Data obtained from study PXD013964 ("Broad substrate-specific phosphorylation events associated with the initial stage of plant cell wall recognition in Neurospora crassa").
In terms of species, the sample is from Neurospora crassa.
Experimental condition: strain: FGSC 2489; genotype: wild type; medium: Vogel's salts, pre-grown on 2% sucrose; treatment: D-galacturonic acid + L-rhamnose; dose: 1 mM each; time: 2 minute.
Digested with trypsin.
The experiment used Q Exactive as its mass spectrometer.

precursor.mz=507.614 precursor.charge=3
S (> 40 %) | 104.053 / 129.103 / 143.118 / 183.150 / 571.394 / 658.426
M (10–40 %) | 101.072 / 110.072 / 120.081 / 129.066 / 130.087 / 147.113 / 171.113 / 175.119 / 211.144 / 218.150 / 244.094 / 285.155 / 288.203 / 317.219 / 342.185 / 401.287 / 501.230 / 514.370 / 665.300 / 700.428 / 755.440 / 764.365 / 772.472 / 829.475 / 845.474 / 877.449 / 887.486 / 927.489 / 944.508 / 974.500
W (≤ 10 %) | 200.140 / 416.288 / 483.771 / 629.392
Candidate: MPLVGGHEGAGVVVAK - 0.99
Modifications: none
Molecular formula: C67H113N19O19S
Monoisotopic mass: 1519.8181 Da
Matched intensity: 32%
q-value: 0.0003
Protein match: Alcohol dehydrogenase 1 (adh-1, Q9P6C8)
Protein positions: 64-79
Taxon: Neurospora crassa
Observed mass: 1519.820 Da
Order not shown by the fragments: M1-L3, V4-G6, G9-V12
Fragment assignments: [(147.113, "y1"), (218.150, "y2"), (317.219, "y3"), (416.288, "y4"), (700.428, "y8"), (829.475, "y9"), (483.771, "y10^2"), (342.185, "b3"), (129.103, "y1-H2O"), (130.087, "y1-NH3"), (200.140, "y2-H2O"), (285.155, "int. GAGV"), (104.053, "immonium M"), (110.072, "immonium H")]